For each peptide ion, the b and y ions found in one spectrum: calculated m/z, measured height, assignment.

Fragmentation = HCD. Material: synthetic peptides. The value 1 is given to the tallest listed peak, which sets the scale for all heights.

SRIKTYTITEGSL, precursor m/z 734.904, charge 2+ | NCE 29
x=132.102 y=0.353 y1
x=219.134 y=0.618 y2
x=244.140 y=0.135 b2
x=276.155 y=0.307 y3
x=357.224 y=0.113 b3
x=405.198 y=0.261 y4
x=425.743 y=0.120 b7(2+)
x=482.285 y=0.147 b8(2+)
x=485.319 y=0.323 b4
x=506.246 y=0.522 y5
x=532.809 y=0.226 b9(2+)
x=586.367 y=0.129 b5
x=597.330 y=0.660 b10(2+)
x=619.330 y=0.122 y6
x=625.841 y=0.665 b11(2+)
x=669.357 y=0.561 b12(2+)
x=720.377 y=0.065 y7
x=749.430 y=0.332 b6
x=850.478 y=0.303 b7
x=883.441 y=0.022 y8
x=963.562 y=1.000 b8
x=1064.610 y=0.352 b9
x=1112.583 y=0.019 y10
x=1193.652 y=0.309 b10
x=1225.667 y=0.042 y11
x=1250.674 y=0.253 b11
x=1337.706 y=0.042 b12

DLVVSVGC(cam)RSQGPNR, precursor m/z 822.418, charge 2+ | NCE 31
x=175.119 y=0.161 y1
x=229.118 y=0.447 b2
x=328.187 y=0.442 b3
x=386.215 y=0.032 y3
x=427.255 y=0.089 b4
x=443.236 y=0.083 y4
x=514.287 y=0.038 b5
x=516.244 y=0.038 y9(2+)
x=571.295 y=0.038 y5
x=609.294 y=0.040 y11(2+)
x=658.327 y=0.103 y6
x=708.362 y=0.033 y13(2+)
x=764.904 y=1.000 y14(2+)
x=1258.621 y=0.025 b12
x=1469.717 y=0.079 b14

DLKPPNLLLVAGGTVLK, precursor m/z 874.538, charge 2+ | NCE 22
x=147.113 y=0.019 y1
x=229.118 y=0.014 b2
x=260.197 y=0.031 y2
x=357.213 y=0.140 b3
x=359.265 y=0.006 y3
x=454.266 y=0.034 b4
x=517.334 y=0.007 y5
x=574.356 y=0.024 y6
x=645.393 y=0.036 y7
x=665.362 y=0.006 b6
x=696.435 y=1.000 y14(2+)
x=744.461 y=0.021 y8
x=744.943 y=0.006 b15(2+)
x=760.482 y=0.174 y15(2+)
x=778.446 y=0.017 b7
x=801.485 y=0.008 b16(2+)
x=817.024 y=0.245 y16(2+)
x=857.545 y=0.031 y9
x=891.530 y=0.015 b8
x=970.630 y=0.022 y10
x=1004.614 y=0.012 b9
x=1083.714 y=0.009 y11
x=1103.682 y=0.017 b10
x=1174.719 y=0.011 b11
x=1294.809 y=0.032 y13
x=1391.862 y=0.405 y14
x=1488.878 y=0.009 b15
x=1601.963 y=0.006 b16

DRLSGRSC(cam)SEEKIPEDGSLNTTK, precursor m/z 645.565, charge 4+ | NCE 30
x=147.113 y=0.084 y1
x=248.160 y=0.053 y2
x=272.135 y=0.014 b2
x=343.191 y=0.015 b6(2+)
x=349.208 y=0.035 y3
x=463.251 y=0.031 y4
x=506.916 y=0.250 b13(3+)
x=510.238 y=0.013 b9(2+)
x=531.259 y=0.757 y10(2+)
x=539.267 y=0.053 b14(3+)
x=574.759 y=0.084 b10(2+)
x=576.335 y=0.018 y5
x=582.281 y=0.094 b15(3+)
x=587.801 y=0.042 y11(2+)
x=620.623 y=0.075 b16(3+)
x=639.281 y=0.354 b11(2+)
x=663.367 y=0.020 y6
x=668.641 y=0.044 b18(3+)
x=703.328 y=1.000 b12(2+)
x=703.336 y=1.000 y19(3+)
x=706.336 y=0.039 b19(3+)
x=720.389 y=0.133 y7
x=744.350 y=0.048 b20(3+)
x=759.870 y=0.604 b13(2+)
x=778.033 y=0.023 b21(3+)
x=835.416 y=0.203 y8
x=964.458 y=0.093 y9
x=1054.500 y=0.015 y19(2+)
x=1061.511 y=0.275 y10

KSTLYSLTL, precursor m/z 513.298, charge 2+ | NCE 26
x=132.102 y=0.887 y1
x=233.150 y=0.986 y2
x=430.266 y=0.095 b4
x=433.266 y=0.111 y4
x=593.329 y=0.168 b5
x=680.361 y=0.251 b6
x=709.413 y=0.103 y6
x=793.445 y=1.000 b7
x=894.493 y=0.973 b8

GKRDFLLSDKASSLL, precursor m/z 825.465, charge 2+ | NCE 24
x=245.186 y=0.037 y2
x=457.252 y=0.090 b4
x=490.287 y=0.026 y5
x=580.825 y=0.089 b10(2+)
x=604.320 y=0.037 b5
x=616.343 y=0.260 b11(2+)
x=618.382 y=0.181 y6
x=659.859 y=0.205 b12(2+)
x=703.375 y=0.207 b13(2+)
x=717.404 y=0.104 b6
x=732.906 y=0.043 y13(2+)
x=733.409 y=0.056 y7
x=759.917 y=1.000 b14(2+)
x=820.441 y=0.078 y8
x=830.488 y=0.202 b7
x=917.520 y=0.039 b8
x=933.525 y=0.030 y9
x=1032.547 y=0.248 b9
x=1160.642 y=0.083 b10
x=1231.679 y=0.062 b11

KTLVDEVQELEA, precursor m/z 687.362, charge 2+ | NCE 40
x=219.098 y=0.196 y2
x=230.150 y=0.122 b2
x=332.182 y=0.072 y3
x=343.234 y=0.165 b3
x=343.690 y=0.047 b6(2+)
x=393.224 y=0.061 b7(2+)
x=442.302 y=0.445 b4
x=521.774 y=0.051 b9(2+)
x=557.329 y=0.410 b5
x=686.372 y=1.000 b6
x=785.440 y=0.872 b7
x=913.499 y=0.493 b8
x=1042.542 y=0.505 b9
x=1155.626 y=0.036 b10

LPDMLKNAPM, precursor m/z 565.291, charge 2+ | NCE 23
x=150.058 y=0.033 y1
x=211.144 y=0.076 b2
x=247.111 y=0.504 y2
x=318.148 y=0.047 y3
x=326.171 y=0.054 b3
x=442.239 y=0.019 b8(2+)
x=457.212 y=0.074 b4
x=490.765 y=0.206 b9(2+)
x=508.749 y=1.000 y9(2+)
x=560.286 y=0.103 y5
x=570.296 y=0.068 b5
x=673.370 y=0.128 y6
x=804.411 y=0.058 y7
x=883.471 y=0.450 b8
x=919.438 y=0.196 y8
x=1016.490 y=0.073 y9

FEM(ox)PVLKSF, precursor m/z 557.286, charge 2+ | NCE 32
x=166.086 y=0.320 y1
x=253.118 y=0.413 y2
x=277.118 y=1.000 b2
x=297.186 y=0.003 y5(2+)
x=345.713 y=0.187 y6(2+)
x=381.213 y=0.594 y3
x=419.231 y=0.312 y7(2+)
x=424.154 y=0.620 b3
x=474.747 y=0.015 b8(2+)
x=483.752 y=0.021 y8(2+)
x=494.297 y=0.298 y4
x=521.206 y=0.013 b4
x=593.366 y=0.063 y5
x=620.275 y=0.062 b5
x=690.419 y=0.715 y6
x=733.359 y=0.040 b6
x=837.454 y=0.150 y7
x=861.454 y=0.004 b7
x=948.486 y=0.026 b8
x=966.496 y=0.036 y8